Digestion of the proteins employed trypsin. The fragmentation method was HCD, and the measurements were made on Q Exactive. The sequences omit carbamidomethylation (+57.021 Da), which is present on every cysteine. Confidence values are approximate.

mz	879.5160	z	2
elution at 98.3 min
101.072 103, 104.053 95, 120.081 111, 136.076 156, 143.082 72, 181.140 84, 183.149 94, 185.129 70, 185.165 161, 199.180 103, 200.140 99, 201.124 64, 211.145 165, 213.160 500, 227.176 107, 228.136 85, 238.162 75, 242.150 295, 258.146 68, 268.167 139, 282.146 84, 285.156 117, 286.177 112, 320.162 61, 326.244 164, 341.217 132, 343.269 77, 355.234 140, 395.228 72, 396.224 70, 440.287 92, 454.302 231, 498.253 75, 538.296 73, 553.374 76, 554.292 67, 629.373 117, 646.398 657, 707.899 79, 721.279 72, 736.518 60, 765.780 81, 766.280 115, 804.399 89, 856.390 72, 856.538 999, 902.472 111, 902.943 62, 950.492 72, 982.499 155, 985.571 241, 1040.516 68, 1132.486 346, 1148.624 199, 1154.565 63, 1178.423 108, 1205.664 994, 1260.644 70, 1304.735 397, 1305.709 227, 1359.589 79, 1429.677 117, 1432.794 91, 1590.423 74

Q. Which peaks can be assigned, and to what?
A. 181.14: y(1), 238.16: y(2), 646.40: y(6), 856.54: y(8), 985.57: y(9), 1205.66: y(11), 1304.74: y(12), 1432.79: y(13), 213.16: b(2), 326.24: b(3), 454.30: b(4), 553.37: b(5), 629.37: y(6)-NH3, 707.90: y(13)-H2O++, 185.17: a(2), 183.15: internal-PL-CO, 199.18: internal-LI-CO, 200.14: internal-QV-CO, 211.15: internal-PL, 227.18: internal-LI, 228.14: internal-QV, 242.15: internal-IQ, 285.16: internal-QVG, 320.16: internal-VGY, 341.22: internal-IQV, 355.23: internal-LIQ, 101.07: Q immonium, 136.08: Y immonium

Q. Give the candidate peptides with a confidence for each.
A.
* VLIQVGYEPLPPTIGR(+6) | 99%